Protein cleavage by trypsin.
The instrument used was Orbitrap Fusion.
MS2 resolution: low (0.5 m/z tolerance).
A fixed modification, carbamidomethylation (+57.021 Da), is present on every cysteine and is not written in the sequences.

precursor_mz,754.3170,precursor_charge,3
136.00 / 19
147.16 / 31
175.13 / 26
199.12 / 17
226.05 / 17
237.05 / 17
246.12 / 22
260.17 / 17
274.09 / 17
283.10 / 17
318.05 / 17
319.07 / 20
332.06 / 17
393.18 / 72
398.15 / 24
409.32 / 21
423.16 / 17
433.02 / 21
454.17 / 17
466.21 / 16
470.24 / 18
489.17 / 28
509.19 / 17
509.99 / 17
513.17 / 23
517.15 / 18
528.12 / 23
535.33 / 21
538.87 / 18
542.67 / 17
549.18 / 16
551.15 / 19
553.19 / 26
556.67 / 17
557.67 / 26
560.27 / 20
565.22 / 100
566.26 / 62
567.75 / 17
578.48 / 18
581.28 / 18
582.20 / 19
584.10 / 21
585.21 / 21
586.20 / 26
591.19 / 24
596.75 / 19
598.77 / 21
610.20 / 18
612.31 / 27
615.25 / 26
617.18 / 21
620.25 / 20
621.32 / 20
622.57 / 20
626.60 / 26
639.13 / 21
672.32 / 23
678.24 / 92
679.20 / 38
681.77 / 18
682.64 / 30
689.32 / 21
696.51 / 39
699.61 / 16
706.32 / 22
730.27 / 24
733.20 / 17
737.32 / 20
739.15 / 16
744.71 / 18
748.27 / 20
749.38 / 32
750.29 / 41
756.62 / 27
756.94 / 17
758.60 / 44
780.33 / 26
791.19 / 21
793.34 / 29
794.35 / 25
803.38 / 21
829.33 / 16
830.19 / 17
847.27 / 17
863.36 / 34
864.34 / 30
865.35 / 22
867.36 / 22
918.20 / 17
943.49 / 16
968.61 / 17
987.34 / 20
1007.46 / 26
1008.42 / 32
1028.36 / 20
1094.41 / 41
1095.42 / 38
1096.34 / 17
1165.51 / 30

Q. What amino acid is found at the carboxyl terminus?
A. Arginine, R.

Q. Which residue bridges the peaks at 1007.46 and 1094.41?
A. Gap: 86.95 | Match: serine (S) | Residue mass: 87.03

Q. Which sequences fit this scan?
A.
#1 GPNSCTM(+15.99)TACASGSNAIGDAFR | secure, 99%

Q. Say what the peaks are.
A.
* 175.13 = y1
* 393.18 = y3
* 565.22 = y5
* 584.10 = b11^2
* 617.18 = b6
* 678.24 = y6
* 679.20 = y6 iso1
* 749.38 = y7
* 756.94 = b15^2
* 847.27 = b8-H2O
* 863.36 = y8
* 1007.46 = y10
* 1094.41 = y11
* 1165.51 = y12